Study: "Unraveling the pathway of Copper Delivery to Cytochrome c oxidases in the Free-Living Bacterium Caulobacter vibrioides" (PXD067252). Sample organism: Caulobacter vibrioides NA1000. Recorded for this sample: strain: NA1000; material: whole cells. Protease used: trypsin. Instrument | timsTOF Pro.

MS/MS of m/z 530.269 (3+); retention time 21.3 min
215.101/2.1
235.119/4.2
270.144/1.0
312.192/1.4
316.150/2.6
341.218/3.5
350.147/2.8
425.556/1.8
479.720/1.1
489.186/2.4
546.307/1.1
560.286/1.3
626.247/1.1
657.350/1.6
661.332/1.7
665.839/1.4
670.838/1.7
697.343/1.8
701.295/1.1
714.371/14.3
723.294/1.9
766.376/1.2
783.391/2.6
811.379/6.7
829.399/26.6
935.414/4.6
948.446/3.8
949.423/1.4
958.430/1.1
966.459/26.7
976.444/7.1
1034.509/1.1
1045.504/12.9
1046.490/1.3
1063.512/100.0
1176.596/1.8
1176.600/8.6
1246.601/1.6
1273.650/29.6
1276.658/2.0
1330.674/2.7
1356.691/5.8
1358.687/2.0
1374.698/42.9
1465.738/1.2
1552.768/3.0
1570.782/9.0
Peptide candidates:
#1 DVTPIPHN[Deamidated]GC[Carbamidomethyl]RPPK	firm, 99%
PTMs: deamidation on N8 and carbamidomethylation on C10; Elemental formula: C68H109N21O21S; Share of listed intensity explained: 76%; Bond coverage: 9 of 13; Protein: Small ribosomal subunit protein uS11 (rpsK, B8H4F7); Species: Caulobacter vibrioides; Order taken from the database: D1-V2, C10-R11, P12-K14
Assignments:
215.101,b2
235.119,internal PH
312.192,internal TPI
316.150,b3
341.218,y3
350.147,internal PHN[Deamidated]
489.186,internal N[Deamidated]GC[Carbamidomethyl]R
560.286,internal PIPHN[Deamidated]
657.350,y5
697.343,y6-NH3
714.371,y6
829.399,y7
949.423,y8-NH3
966.459,y8
1046.490,y9-NH3
1063.512,y9
1176.596,y10
1273.650,y11
1356.691,y12-H2O
1374.698,y12